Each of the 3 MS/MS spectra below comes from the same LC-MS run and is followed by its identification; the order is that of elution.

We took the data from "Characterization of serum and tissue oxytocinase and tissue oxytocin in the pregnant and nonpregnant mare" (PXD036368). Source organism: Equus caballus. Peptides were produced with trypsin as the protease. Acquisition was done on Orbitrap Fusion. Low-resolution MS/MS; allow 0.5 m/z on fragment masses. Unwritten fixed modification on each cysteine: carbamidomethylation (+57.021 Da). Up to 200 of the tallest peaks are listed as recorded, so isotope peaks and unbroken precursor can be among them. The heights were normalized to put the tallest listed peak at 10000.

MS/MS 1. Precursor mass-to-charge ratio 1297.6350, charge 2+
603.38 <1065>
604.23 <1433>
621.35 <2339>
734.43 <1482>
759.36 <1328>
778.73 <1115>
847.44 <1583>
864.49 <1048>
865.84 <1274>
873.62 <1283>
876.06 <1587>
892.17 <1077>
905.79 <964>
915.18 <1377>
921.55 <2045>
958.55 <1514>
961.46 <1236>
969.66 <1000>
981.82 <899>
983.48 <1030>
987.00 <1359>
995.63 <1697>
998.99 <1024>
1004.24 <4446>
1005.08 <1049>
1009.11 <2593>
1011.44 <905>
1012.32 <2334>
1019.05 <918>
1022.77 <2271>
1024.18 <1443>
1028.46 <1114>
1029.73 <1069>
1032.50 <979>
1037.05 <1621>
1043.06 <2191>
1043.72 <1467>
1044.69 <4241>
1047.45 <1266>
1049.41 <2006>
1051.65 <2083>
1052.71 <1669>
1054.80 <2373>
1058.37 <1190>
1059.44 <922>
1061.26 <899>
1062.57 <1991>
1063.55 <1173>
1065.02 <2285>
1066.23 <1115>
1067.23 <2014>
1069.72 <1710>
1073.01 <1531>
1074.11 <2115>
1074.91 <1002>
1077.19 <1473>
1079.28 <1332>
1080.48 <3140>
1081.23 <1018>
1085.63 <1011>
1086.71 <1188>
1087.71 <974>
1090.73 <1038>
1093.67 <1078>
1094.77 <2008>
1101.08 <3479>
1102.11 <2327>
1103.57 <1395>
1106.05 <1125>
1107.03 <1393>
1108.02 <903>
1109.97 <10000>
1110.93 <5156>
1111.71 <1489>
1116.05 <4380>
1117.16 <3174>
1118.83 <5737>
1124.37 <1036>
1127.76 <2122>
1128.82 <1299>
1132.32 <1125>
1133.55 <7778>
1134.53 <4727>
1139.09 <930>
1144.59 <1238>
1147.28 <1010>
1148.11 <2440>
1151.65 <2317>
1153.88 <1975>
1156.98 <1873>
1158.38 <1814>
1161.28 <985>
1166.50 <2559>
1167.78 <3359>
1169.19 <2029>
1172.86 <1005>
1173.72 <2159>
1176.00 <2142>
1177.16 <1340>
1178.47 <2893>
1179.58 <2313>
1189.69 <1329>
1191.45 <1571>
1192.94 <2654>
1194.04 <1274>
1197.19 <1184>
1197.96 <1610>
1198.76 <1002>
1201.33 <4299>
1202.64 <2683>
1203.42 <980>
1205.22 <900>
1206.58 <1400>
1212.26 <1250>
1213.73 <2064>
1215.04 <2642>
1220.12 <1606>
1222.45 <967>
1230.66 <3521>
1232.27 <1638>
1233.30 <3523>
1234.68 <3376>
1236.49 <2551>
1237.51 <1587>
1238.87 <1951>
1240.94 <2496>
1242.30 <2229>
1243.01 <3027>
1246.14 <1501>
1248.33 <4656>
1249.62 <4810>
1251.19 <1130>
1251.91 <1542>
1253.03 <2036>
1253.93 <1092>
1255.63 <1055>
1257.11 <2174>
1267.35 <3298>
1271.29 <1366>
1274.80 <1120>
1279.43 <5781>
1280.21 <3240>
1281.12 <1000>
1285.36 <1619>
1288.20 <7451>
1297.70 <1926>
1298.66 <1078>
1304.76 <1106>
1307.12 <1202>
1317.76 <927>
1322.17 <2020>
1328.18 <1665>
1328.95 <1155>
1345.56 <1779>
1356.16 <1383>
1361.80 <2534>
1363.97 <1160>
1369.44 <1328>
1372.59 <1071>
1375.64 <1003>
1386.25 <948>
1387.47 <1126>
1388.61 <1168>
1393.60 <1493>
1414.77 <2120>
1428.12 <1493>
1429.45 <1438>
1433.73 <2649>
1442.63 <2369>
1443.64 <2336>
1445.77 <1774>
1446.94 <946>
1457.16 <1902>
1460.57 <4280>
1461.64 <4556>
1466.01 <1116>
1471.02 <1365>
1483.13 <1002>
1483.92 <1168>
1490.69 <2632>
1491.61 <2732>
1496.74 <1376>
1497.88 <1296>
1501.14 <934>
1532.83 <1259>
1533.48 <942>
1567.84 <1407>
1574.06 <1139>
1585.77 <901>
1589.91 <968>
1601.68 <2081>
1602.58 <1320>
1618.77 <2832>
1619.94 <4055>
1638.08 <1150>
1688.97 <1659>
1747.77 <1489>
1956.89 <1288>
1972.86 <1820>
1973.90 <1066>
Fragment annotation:
  621.35 y4+
  734.43 y5+
  847.44 y6+ or b7+
  961.46 y7+
  1004.24 y16++
  1062.57 y8+
  1063.55 y8+ iso1
  1103.57 b9+
  1118.83 y18++
  1133.55 y9+
  1134.53 y9+ iso1
  1248.33 y10+
  1288.20 prec-H2O++
  1345.56 b11+
  1442.63 b12-H2O+
  1443.64 b12-H2O+ iso1
  1460.57 b12+
  1461.64 b12+ iso1
  1490.69 y12+
  1491.61 y12+ iso1
  1618.77 y13+
  1972.86 b17+
  1973.90 b17+ iso1
Candidates, best first:
1. EIDQTPYKQEIDATNLIQCWK isolated at M+1 | confident, 99%
Elemental formula: C114H177N29O38S
Precursor neutral mass: 2593.255 Da (M+1 peak)
Order not fixed by the main ion series: E1-D3, Q4-T5, P6-K8, E10-I11, N15-L16, Q18-K21

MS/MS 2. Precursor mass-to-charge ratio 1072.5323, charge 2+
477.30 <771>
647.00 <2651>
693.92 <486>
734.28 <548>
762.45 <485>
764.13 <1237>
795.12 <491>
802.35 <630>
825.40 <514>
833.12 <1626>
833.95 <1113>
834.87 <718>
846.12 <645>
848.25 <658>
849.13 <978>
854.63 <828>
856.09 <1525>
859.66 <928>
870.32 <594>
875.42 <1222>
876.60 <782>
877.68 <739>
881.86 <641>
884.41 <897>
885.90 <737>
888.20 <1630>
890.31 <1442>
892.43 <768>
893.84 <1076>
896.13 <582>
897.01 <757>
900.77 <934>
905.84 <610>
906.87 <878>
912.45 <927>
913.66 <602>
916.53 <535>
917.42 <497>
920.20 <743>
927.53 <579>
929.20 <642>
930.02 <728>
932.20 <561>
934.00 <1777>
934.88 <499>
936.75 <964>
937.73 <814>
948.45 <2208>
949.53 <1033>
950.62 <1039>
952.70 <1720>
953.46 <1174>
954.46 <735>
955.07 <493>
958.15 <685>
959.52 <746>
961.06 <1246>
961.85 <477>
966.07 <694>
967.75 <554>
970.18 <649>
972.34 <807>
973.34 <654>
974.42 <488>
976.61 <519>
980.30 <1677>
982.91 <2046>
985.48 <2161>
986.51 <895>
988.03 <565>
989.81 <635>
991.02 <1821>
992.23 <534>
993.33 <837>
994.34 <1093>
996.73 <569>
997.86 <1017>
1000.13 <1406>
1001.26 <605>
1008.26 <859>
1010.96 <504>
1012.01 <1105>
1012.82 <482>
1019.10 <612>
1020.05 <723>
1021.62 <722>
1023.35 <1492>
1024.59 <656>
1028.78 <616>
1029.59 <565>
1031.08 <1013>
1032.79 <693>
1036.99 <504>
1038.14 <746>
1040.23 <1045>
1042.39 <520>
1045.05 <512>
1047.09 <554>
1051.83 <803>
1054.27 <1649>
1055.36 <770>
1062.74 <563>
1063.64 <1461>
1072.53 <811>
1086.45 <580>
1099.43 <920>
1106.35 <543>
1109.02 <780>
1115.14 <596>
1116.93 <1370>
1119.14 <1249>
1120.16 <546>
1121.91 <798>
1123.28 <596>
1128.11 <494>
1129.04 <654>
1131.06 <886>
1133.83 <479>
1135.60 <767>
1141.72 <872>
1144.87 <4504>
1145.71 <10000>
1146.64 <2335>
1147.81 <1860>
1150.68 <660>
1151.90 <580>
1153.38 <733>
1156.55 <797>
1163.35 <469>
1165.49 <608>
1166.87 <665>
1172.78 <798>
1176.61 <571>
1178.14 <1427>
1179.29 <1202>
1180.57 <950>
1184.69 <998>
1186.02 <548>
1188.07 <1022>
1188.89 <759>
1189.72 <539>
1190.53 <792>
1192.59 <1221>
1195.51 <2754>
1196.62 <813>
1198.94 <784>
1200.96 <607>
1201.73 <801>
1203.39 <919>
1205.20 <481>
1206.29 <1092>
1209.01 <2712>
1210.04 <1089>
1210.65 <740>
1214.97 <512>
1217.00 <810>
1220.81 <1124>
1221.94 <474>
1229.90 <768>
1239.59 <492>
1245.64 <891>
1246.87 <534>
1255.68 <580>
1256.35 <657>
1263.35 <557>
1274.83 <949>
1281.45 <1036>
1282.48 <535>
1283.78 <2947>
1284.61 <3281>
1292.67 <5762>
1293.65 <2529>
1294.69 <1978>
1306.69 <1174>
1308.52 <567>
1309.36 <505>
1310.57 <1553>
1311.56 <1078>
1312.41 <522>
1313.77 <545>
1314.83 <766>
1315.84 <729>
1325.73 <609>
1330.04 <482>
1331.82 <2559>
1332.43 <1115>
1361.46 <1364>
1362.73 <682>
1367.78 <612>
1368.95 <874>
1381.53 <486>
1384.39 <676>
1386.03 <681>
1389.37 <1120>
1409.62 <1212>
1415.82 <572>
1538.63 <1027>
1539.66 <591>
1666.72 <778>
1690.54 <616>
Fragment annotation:
  734.28 b6+
  948.45 b8+
  949.53 b8+ iso1
  1190.53 b10+
  1195.51 y10+
  1196.62 y10+ iso1
  1310.57 y11+
  1311.56 y11+ iso1
  1409.62 y12+
  1538.63 y13+
  1539.66 y13+ iso1
Candidates, best first:
1. SLFEKEVDELSQNFQTTK isolated at M+1 | probable, 90%
Elemental formula: C94H147N23O34
Precursor neutral mass: 2143.050 Da (M+1 peak)
Order not fixed by the main ion series: S1-K5, E9-L10, S11-K18

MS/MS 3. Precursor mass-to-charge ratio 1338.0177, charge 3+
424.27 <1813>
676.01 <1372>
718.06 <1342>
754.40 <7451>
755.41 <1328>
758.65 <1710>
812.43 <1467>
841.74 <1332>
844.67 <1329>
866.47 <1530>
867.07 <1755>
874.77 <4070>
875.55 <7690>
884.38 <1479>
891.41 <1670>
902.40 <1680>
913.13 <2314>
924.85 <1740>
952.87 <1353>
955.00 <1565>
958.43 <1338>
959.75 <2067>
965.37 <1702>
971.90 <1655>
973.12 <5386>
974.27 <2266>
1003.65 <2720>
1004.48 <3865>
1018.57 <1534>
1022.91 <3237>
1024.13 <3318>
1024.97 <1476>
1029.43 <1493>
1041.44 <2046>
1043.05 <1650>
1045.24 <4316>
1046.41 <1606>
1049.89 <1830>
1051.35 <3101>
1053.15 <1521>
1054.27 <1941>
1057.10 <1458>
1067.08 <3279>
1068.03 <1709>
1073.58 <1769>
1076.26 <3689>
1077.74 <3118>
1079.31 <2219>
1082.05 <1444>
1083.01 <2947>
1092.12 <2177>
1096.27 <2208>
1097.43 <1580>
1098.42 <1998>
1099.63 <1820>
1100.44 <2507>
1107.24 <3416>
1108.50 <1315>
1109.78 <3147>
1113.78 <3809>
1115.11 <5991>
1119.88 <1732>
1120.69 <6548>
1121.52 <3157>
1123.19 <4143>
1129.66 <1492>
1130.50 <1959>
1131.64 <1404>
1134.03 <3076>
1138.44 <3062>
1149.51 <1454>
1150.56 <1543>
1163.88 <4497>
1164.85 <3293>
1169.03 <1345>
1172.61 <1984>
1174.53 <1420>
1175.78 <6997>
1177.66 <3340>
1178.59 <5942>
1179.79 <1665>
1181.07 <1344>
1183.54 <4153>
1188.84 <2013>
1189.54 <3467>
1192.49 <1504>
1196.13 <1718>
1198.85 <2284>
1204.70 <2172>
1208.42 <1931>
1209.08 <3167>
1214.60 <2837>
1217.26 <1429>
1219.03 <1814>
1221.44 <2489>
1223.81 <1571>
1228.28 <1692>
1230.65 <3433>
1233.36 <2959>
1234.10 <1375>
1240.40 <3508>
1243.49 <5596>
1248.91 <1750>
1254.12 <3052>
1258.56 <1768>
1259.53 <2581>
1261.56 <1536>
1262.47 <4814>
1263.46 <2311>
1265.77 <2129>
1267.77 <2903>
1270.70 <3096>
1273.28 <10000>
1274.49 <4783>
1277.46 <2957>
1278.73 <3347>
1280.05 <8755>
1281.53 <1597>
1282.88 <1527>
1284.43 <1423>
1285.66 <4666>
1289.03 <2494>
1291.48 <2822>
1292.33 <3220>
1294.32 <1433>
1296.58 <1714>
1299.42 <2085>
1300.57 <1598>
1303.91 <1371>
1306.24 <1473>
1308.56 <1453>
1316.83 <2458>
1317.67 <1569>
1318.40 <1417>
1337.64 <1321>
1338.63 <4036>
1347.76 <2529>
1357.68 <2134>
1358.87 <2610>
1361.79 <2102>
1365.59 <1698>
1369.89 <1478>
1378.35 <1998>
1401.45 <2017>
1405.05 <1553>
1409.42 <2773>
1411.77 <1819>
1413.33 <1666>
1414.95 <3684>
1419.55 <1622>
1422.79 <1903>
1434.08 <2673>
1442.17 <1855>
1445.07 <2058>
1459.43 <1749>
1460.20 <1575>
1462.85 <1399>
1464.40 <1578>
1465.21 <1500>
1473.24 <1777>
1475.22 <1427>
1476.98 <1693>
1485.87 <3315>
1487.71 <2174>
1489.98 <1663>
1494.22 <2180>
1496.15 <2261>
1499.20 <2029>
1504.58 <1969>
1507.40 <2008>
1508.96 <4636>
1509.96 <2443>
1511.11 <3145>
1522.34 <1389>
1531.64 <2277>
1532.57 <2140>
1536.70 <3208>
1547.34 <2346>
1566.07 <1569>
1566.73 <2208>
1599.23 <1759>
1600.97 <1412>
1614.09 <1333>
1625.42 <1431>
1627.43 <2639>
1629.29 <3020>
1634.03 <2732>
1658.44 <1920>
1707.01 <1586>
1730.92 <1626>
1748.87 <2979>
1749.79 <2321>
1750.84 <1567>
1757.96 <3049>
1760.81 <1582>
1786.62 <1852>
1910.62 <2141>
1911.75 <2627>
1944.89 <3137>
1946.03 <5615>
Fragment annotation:
  754.40 y7+
  755.41 y7+ iso1
  973.12 y19++
  1022.91 y20++
  1051.35 y21++
  1204.70 b10+
  1209.08 b22++
  1285.66 b11-H2O+
  1531.64 b13+
  1532.57 b13+ iso1
  1627.43 y31++
  1629.29 b30++
  1748.87 y17+
  1749.79 y17+ iso1
  1944.89 y19+
Candidates, best first:
1. FVPREEGPYEVEVTYDGVPVPGSPFPLEAVPPTKPSK isolated at M+1 | probable, 90%
Elemental formula: C187H280N42O56
Precursor neutral mass: 4011.031 Da (M+1 peak)
Order not fixed by the main ion series: F1-E6, G7-E10, V11-V13, T14-D16, P19-V20, P21-G22, S23-V30, P31-K37